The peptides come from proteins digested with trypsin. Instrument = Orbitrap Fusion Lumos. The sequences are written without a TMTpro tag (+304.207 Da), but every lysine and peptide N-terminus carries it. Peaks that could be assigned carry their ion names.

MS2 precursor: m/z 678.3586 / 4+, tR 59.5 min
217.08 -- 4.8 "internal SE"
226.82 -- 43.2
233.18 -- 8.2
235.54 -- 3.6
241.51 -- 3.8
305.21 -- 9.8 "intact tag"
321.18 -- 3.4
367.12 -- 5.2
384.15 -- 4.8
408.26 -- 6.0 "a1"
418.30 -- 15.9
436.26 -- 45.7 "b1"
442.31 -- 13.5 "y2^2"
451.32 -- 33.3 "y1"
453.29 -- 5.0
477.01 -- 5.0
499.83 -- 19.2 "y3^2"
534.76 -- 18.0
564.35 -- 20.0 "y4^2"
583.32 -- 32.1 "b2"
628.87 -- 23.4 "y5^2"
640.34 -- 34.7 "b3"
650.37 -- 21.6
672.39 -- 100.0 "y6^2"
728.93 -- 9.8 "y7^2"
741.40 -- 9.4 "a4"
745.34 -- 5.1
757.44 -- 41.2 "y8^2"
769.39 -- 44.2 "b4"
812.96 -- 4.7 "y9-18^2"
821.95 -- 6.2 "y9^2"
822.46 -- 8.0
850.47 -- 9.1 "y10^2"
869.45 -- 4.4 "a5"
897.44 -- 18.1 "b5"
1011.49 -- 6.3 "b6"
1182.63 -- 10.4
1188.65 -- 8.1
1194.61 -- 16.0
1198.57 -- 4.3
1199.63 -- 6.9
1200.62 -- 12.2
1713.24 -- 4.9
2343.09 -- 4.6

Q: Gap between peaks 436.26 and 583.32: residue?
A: Observed 147.06, residue mass 147.07, matched to phenylalanine (F).

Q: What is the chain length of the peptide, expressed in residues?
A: Its length is 16 residues.

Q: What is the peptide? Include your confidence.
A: MFGEQNGEGISEEDKK
P(correct): 0.99

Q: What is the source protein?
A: Hypothetical zinc metalloprotease (Bd3787, Q6MGY2), residues 77 to 92.